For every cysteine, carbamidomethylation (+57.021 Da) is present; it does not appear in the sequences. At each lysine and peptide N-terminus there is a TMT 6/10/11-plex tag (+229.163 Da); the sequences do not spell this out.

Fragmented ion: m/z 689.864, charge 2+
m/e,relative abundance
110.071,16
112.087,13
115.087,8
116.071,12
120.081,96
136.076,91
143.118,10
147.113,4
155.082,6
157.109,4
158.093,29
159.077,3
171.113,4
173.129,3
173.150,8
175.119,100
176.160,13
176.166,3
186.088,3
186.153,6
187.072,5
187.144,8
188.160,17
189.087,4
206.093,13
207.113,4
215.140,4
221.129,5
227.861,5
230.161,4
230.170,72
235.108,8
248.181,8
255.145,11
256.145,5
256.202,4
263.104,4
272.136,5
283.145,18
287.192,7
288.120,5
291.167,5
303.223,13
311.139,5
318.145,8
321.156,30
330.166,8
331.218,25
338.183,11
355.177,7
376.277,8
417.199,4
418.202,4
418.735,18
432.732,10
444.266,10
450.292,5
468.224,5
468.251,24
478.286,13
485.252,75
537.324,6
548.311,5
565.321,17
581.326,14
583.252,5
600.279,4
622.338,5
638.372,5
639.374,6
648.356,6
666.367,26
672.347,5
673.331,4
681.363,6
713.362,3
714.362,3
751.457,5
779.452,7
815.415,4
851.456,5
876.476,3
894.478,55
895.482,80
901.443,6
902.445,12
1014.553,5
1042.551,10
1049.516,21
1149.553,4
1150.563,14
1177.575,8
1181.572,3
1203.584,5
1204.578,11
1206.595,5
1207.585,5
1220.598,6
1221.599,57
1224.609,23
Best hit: TFSTLDFYR (0.99)
Modifications: only the fixed ones | Matched intensity: 56% | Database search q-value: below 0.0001 | Protein: Large ribosomal subunit protein mL38 (mRpL38, Q9VY48)
Fragment ions:
175.12 y1
120.08 F immonium
136.08 Y immonium
485.25 y3
230.17 whole tag
894.48 b6
321.16 y2-NH3
158.09 y1-NH3
666.37 b4
331.22 b1
283.15 FY-CO internal
565.32 b3
112.09 R-NH3 immonium
478.29 b2
303.22 a1
338.18 y2
187.14 TL-CO internal
235.11 FS internal
330.17 TLD internal
779.45 b5
648.36 b4-H2O
537.32 a3
901.44 y7
311.14 FY internal
583.25 y4-NH3
468.22 y3-NH3
450.29 a2
638.37 a4
751.46 a5
189.09 ST internal
600.28 y4
157.11 y1-H2O
207.11 FS-CO internal
215.14 TL internal
263.10 DF internal
417.20 STLD internal
713.36 y5
876.48 b6-H2O

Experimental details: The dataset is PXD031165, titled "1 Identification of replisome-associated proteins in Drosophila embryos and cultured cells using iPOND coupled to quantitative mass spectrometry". Source organism: Drosophila melanogaster. Sample details: extract: iPOND streptavidin pull-down of EdU-labelled nascent chromatin; multiplexed conditions: EdU pulse and thymidine chase replicates. Cleaved with trypsin. Ions fragmented via HCD.